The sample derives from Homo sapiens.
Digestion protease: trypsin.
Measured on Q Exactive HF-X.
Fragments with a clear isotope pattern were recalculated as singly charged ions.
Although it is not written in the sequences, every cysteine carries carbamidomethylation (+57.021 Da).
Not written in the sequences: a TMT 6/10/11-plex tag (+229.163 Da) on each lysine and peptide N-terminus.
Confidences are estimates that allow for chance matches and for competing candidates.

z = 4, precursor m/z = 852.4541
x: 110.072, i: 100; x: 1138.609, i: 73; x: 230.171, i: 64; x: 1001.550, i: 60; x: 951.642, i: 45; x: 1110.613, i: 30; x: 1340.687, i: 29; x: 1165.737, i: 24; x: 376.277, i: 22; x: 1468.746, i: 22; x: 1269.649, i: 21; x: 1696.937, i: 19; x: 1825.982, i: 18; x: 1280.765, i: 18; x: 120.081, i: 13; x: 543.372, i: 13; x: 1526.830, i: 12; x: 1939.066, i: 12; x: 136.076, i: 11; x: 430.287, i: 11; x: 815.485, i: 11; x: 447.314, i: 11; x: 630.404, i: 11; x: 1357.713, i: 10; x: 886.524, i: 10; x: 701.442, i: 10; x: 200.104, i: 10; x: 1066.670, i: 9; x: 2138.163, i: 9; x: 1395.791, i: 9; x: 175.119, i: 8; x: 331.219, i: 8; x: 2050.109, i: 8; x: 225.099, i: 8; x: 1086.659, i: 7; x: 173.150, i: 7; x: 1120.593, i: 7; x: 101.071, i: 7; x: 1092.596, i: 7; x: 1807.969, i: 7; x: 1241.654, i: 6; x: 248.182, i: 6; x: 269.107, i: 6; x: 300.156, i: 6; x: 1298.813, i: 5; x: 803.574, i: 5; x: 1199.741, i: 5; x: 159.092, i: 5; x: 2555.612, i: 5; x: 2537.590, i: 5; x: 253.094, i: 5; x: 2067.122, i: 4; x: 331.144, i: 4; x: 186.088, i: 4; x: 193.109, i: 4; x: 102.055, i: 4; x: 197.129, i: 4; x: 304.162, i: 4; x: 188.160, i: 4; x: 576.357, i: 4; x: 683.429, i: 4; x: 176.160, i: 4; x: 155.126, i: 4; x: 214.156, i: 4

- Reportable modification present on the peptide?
  No, none to report.

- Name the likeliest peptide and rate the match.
  TVLSANADHMAQIEGLMDDVDFKAK, probability 0.99

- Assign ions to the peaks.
  101.071  immonium Q
102.055  immonium E
110.072  immonium H
120.081  immonium F
186.088  internal AN
200.104  internal AQ
225.099  internal DH-CO
230.171  intact tag
253.094  internal DH
269.107  internal HM
300.156  internal IEG
331.144  internal MAQ
331.219  b1
376.277  y1
430.287  b2
447.314  y2
543.372  b3
630.404  b4
683.429  b5-H2O
701.442  b5
815.485  b6
886.524  b7
951.642  y4
1001.550  b8
1066.670  y5
1110.613  a9
1120.593  b9-H2O
1138.609  b9
1165.737  y6
1241.654  a10
1269.649  b10
1280.765  y7
1340.687  b11
1395.791  y8
1468.746  b12
1526.830  y9
1696.937  y11
1807.969  y12-H2O
1825.982  y12
1939.066  y13
2050.109  y14-NH3
2067.122  y14
2138.163  y15